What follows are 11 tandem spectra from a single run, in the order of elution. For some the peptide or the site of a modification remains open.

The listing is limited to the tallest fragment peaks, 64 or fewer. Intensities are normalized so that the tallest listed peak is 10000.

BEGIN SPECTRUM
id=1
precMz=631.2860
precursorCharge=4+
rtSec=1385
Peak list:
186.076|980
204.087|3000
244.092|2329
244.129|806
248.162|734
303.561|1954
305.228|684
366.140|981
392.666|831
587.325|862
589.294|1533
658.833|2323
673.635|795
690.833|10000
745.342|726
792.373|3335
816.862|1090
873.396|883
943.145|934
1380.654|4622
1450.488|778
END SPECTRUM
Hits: no reliable match

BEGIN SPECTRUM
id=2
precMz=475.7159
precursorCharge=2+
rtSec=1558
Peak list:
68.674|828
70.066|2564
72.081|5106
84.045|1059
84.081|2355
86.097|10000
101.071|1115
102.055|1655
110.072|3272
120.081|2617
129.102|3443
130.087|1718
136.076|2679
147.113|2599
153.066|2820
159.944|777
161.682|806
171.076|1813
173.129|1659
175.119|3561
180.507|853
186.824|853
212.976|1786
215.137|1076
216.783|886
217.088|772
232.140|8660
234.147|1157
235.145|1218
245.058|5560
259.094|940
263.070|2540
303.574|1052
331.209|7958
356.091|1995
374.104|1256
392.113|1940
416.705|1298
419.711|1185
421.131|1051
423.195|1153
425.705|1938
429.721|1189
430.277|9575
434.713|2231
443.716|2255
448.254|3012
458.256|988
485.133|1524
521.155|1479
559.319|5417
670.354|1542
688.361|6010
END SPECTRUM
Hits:
  [Formyl]-SM[Oxidation]EEVVGR (high, 90%)
Molecular formula: C37H63N11O16S; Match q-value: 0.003
What each peak is: Imm-V = 72.081 | Imm-E-18 = 84.045 | Imm-E = 102.055 | y1 = 175.119 | y2 = 232.140 | b2-18 = 245.058 | int(EE) = 259.094 | b2 = 263.070 | y3 = 331.209 | b3-18 = 374.104 | b3 = 392.113 | y4 = 430.277 | parent-64^2 = 443.716 | b4 = 521.155 | y5 = 559.319 | y6-18 = 670.354 | y6 = 688.361

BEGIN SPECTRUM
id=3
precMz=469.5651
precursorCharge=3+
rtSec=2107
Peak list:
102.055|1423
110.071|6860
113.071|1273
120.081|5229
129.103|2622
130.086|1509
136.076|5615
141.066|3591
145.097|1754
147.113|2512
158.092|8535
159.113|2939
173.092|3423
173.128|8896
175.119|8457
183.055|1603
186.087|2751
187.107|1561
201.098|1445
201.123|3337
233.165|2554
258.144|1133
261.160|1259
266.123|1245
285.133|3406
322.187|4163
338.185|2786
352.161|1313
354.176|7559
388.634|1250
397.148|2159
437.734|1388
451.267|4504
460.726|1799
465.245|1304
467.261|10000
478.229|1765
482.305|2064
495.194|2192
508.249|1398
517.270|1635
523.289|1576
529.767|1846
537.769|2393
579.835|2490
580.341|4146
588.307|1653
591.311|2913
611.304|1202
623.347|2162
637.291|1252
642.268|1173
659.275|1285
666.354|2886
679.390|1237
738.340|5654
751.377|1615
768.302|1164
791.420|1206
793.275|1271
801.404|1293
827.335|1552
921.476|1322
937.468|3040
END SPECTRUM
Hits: no reliable match

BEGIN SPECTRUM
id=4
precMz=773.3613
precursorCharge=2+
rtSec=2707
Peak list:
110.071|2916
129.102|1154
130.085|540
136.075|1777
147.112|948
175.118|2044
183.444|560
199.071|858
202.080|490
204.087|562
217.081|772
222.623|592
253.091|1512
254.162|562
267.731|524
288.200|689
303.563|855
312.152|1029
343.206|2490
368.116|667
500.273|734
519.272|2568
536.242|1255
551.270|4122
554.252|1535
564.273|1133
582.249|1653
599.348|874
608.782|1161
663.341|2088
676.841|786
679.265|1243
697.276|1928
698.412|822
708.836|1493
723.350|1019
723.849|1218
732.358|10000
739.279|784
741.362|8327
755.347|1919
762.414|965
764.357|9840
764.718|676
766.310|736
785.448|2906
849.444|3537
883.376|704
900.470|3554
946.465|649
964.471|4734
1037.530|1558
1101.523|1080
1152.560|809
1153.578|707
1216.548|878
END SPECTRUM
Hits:
  ESLDHDSVVEM[Oxidation]IR (very high, 99%)
Molecular formula: C63H104N18O25S; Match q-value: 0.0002; Termini: one end was not made by the enzyme
What each peak is: Imm-H = 110.071 | y1 = 175.118 | b2-18 = 199.071 | b2 = 217.081 | int(DH) = 253.091 | y2 = 288.200 | b3-18 = 312.152 | int(DHD) = 368.116 | y9-64^2 = 519.272 | y9^2 = 551.270 | a5 = 554.252 | y4 = 564.273 | b5 = 582.249 | y5-64 = 599.348 | y10^2 = 608.782 | y5 = 663.341 | y12-64^2 = 676.841 | b6-18 = 679.265 | b6 = 697.276 | y6-64 = 698.412 | y12^2 = 708.836 | parent-64^2 = 741.362 | y6 = 762.414 | parent-18^2 = 764.357 | y7-64 = 785.448 | y7 = 849.444 | b8 = 883.376 | y8-64 = 900.470 | y8-18 = 946.465 | y8 = 964.471 | y9-64 = 1037.530 | y9 = 1101.523 | y10-64 = 1152.560 | y10 = 1216.548

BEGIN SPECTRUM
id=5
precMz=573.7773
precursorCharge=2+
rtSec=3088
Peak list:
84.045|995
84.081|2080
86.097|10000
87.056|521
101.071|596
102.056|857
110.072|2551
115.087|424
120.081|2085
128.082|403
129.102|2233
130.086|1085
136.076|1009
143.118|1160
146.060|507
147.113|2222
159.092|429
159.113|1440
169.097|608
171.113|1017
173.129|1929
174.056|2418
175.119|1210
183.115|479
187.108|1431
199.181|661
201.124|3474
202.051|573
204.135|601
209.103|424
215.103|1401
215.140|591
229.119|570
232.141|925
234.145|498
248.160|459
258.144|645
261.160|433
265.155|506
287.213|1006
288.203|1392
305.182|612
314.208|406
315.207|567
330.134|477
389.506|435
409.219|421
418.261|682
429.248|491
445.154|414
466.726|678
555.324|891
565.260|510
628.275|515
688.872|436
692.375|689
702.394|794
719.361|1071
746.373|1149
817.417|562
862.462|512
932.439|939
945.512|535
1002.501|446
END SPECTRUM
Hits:
  [Formyl]-SVDDFHLGTK (moderate, 80%)
  S[Formyl]VDDFHLGTK (very low, 5%)
What each peak is under the best match: Imm-K-17 = 84.081 | Imm-L/I = 86.097 | Imm-H = 110.072 | Imm-F = 120.081 | y1-18 = 129.102 | y1-17 = 130.086 | int(LG-28) = 143.118 | y1 = 147.113 | int(LG) = 171.113 | a2 = 187.108 | b2 = 215.103 | y2 = 248.160 | y3 = 305.182 | b3 = 330.134 | int(HLGT) = 409.219 | y4 = 418.261 | b4 = 445.154 | y8^2 = 466.726 | y5 = 555.324 | parent-17^2 = 565.260 | y6 = 702.394 | y7 = 817.417 | y8 = 932.439

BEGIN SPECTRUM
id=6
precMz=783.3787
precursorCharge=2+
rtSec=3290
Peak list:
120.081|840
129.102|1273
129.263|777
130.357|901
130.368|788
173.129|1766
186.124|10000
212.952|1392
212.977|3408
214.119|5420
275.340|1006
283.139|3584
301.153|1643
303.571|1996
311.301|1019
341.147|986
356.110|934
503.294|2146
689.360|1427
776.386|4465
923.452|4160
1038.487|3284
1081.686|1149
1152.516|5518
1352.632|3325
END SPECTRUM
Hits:
  NVSLNN[Deamidated]FSADQVTR (very high, 98%)
Molecular formula: C65H104N20O25; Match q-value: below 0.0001
What each peak is: Imm-F = 120.081 | a2 = 186.124 | b2 = 214.119 | b3-18 = 283.139 | b3 = 301.153 | y4 = 503.294 | y6 = 689.360 | y7 = 776.386 | y8 = 923.452 | y9 = 1038.487 | y10 = 1152.516 | y12 = 1352.632

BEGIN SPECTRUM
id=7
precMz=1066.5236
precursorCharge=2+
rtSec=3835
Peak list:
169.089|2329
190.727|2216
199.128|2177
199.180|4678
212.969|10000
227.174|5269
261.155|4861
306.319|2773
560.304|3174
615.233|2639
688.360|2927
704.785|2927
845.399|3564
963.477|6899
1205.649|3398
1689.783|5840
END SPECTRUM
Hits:
  ILESPEEEELFQQGELNK (high, 90%)
Molecular formula: C93H146N22O35; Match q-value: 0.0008; Termini: one end was not made by the enzyme
What each peak is: a2 = 199.180 | b2 = 227.174 | y2 = 261.155 | y5 = 560.304 | y6 = 688.360 | y14^2 = 845.399 | y8 = 963.477 | y14 = 1689.783

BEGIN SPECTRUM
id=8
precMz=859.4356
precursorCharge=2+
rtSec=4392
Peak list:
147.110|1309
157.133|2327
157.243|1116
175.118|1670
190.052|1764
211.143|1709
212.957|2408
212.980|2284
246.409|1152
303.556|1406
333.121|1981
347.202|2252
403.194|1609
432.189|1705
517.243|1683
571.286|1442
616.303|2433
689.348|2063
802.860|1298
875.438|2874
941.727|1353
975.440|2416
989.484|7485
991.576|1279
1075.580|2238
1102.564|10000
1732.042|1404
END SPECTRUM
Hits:
  AIW[Dioxidation]NVINWENVTAR (high, 85%)
Molecular formula: C77H116N22O23; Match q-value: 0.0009
What each peak is: a2 = 157.133 | y1 = 175.118 | y3 = 347.202 | b3 = 403.194 | int(W[Dioxidation]NV) = 432.189 | b4 = 517.243 | b5 = 616.303 | y6 = 689.348 | y7 = 875.438 | y8 = 989.484 | y9 = 1102.564

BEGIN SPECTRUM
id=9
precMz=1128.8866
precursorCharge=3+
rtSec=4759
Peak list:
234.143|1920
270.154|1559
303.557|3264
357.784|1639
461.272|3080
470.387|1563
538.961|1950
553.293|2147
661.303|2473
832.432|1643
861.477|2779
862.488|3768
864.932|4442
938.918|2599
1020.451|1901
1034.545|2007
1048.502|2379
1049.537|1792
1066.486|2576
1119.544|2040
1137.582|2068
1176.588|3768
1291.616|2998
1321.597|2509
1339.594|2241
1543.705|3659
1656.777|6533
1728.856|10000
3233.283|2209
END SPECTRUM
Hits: unidentified

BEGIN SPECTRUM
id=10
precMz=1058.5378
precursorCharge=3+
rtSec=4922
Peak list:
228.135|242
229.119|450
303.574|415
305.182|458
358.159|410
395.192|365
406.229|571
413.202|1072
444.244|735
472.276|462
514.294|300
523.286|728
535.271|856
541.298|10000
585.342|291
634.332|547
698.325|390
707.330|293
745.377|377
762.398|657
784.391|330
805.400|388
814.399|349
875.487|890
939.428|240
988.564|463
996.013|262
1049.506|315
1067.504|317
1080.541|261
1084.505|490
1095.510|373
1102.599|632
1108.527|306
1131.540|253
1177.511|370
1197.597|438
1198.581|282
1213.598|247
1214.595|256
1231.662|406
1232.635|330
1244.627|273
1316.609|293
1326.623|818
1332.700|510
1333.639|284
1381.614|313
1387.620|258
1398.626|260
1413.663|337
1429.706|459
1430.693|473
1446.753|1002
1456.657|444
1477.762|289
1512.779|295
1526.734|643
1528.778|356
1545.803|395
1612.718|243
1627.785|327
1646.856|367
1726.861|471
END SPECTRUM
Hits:
  LSDTYNRSFLESLTVNTENLLQVETTGK picked at isotope +1 (very high, 98%)
Molecular formula: C137H222N36O50; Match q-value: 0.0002
What each peak is: y3 = 305.182 | y4 = 406.229 | y5 = 535.271 | y6 = 634.332 | b12-18^2 = 698.325 | b12^2 = 707.330 | y7-17 = 745.377 | y7 = 762.398 | b14-18^2 = 805.400 | b14^2 = 814.399 | y8 = 875.487 | y9 = 988.564 | b9 = 1084.505 | y10 = 1102.599 | b10 = 1197.597 | y11 = 1231.662 | b11 = 1326.623 | y12 = 1332.700 | b12 = 1413.663 | y13-17 = 1429.706 | y13 = 1446.753 | y26-18^2 = 1477.762 | b13 = 1526.734 | y14-17 = 1528.778 | y14 = 1545.803 | b14 = 1627.785 | y15 = 1646.856 | b15 = 1726.861

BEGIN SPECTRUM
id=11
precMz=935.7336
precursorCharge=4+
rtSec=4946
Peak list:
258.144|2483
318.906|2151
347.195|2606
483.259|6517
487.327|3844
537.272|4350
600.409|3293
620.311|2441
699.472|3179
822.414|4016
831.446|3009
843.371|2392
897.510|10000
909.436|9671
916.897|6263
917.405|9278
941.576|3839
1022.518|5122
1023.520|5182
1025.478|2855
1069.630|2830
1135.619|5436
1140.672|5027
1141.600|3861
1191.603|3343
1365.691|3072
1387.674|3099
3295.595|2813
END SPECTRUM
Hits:
  APISNPGMGEAGNFGGNNFIPAN[Deamidated]GLTVAQNQVLNLIK picked at isotope +1 (moderate, 80%)
  APISNPGMGEAGNFGGNNFIPANGLTVAQNQVLNLIK picked at isotope +2 (very low, 10%)
What each peak is under the best match: b5 = 483.259 | y4 = 487.327 | y5 = 600.409 | b7-17 = 620.311 | y6 = 699.472 | y17^2 = 897.510 | y8 = 941.576 | b11 = 1025.478 | y9 = 1069.630 | y10 = 1140.672

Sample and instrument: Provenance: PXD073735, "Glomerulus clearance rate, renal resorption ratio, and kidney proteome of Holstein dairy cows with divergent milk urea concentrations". Source species: Bos taurus. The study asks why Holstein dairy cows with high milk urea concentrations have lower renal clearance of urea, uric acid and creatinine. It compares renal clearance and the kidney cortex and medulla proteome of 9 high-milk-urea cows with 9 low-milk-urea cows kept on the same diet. Recorded for this sample: strain: German Holstein; material: kidney cortex and medulla; medium: total mixed ration, 15% crude protein. Proteins were subjected to digestion with trypsin. Mass spectrometer used: Q Exactive HF.